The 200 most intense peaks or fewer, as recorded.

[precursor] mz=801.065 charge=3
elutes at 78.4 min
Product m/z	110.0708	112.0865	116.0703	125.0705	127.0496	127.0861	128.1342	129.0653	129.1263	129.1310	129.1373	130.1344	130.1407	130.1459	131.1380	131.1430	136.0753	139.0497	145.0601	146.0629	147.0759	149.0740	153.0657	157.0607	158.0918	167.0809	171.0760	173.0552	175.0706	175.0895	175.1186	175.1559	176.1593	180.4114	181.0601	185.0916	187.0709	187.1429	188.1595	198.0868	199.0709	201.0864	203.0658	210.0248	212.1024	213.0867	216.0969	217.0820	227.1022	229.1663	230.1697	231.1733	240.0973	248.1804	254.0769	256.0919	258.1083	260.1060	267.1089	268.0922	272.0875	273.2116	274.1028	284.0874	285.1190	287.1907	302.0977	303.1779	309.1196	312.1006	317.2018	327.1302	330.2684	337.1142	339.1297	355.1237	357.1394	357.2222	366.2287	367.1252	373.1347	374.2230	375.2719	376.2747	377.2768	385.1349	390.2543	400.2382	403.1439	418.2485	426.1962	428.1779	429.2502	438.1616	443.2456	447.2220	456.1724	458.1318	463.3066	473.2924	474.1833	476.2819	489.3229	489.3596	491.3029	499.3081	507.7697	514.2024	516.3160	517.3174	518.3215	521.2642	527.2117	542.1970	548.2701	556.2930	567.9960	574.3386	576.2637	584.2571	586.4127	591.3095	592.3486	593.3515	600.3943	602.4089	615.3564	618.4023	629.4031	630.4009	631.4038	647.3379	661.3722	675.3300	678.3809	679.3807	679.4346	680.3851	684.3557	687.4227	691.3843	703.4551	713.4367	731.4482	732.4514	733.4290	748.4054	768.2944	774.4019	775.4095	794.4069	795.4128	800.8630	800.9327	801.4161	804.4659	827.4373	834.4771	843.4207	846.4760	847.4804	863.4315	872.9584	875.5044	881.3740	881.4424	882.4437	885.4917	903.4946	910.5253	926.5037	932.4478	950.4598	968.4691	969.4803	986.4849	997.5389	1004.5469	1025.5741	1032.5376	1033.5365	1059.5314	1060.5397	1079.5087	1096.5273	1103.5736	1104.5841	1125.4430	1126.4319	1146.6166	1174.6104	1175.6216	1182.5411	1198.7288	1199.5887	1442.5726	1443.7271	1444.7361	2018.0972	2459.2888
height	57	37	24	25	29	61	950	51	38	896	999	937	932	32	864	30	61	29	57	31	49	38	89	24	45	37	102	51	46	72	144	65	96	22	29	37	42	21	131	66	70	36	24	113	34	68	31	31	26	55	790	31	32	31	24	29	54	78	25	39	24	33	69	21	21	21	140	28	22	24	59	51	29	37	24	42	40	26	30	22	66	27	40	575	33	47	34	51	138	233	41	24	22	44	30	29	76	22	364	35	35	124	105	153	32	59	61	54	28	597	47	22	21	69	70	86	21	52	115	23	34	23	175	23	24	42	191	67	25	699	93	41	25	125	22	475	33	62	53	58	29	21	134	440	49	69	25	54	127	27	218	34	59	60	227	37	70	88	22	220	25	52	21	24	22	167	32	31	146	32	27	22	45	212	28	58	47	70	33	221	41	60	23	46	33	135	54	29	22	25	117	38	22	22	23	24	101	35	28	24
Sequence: [TMT6plex]-STVLTN[Deamidated]GEAAMQSSN[Deamidated]SESK[TMT6plex] (confidence 99%)
Modified residues: a TMT 6/10/11-plex tag on the N-terminus, deamidation on N6, deamidation on N15 and a TMT 6/10/11-plex tag on K19
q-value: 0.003
Protein: ATP-dependent RNA helicase DDX18 (DDX18, Q9NVP1)
Protein positions: 90-108
Taxon: Homo sapiens
Measured neutral mass: 2400.173 Da
Stretches of unproven order: none
Ion assignments: 129.1373 -> tag reporter; 128.1342 -> tag reporter; 130.1344 -> tag reporter; 130.1407 -> tag reporter; 129.1310 -> tag reporter; 131.1380 -> tag reporter; 230.1697 -> intact tag; 630.4009 -> b4; 517.3174 -> b3; 376.2747 -> y1; 679.3807 -> y4; 731.4482 -> b5; 463.3066 -> y2; 418.2485 -> b2; 1032.5376 -> b8; 846.4760 -> b6; 794.4069 -> y5; 968.4691 -> y7; 592.3486 -> y3; 881.4424 -> y6; 903.4946 -> b7; 302.0977 -> int. N[Deamidated]GE; 403.1439 -> int. TN[Deamidated]GE; 1103.5736 -> b9; 713.4367 -> b5-H2O; 1174.6104 -> b10; 489.3229 -> a3; 631.4038 -> b4 isotope; 260.1060 -> int. MQ; 199.0709 -> int. TN[Deamidated]-H2O; 1004.5469 -> a8; 274.1028 -> int. TN[Deamidated]G; 198.0868 -> int. QS-H2O; 373.1347 -> int. N[Deamidated]GEA; 680.3851 -> y4 isotope; 499.3081 -> b3-H2O; 317.2018 -> b1; 145.0601 -> int. N[Deamidated]G-CO; 1104.5841 -> b9 isotope; 258.1083 -> int. GEA; 863.4315 -> y6-H2O; 574.3386 -> y3-H2O; 400.2382 -> b2-H2O; 173.0552 -> int. N[Deamidated]G; 732.4514 -> b5 isotope; 147.0759 -> int. SS-CO; 518.3215 -> b3 isotope; 1079.5087 -> y8-NH3; 175.0706 -> int. SS; 950.4598 -> y7-H2O; 187.0709 -> int. GE; 602.4089 -> a4; 1033.5365 -> b8 isotope; 129.1263 -> tag reporter; 1175.6216 -> b10 isotope; 201.0864 -> int. EA; 390.2543 -> a2; 795.4128 -> y5 isotope; 1096.5273 -> y8; 377.2768 -> y1 isotope; 130.1459 -> tag reporter; 882.4437 -> y6 isotope; 240.0973 -> int. GEA-H2O; 216.0969 -> int. QS; 885.4917 -> b7-H2O; 231.1733 -> intact tag isotope; 217.0820 -> int. TN[Deamidated]; 131.1430 -> tag reporter; 256.0919 -> int. TN[Deamidated]G-H2O; 969.4803 -> y7 isotope; 847.4804 -> b6 isotope; 1146.6166 -> a10; 661.3722 -> y4-H2O; 157.0607 -> int. SS-H2O; 875.5044 -> a7; 203.0658 -> int. SN[Deamidated]; 593.3515 -> y3 isotope; 703.4551 -> a5; 284.0874 -> int. N[Deamidated]GE-H2O

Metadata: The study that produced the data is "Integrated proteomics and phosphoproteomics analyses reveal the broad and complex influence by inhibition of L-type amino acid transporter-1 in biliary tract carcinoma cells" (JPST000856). The sample under study is from Homo sapiens. Sample details: strain: KKU-213; material: biliary tract cancer cells; extract: whole proteome. For digestion, trypsin was used. The mass spectrometer used for acquisition was Q Exactive.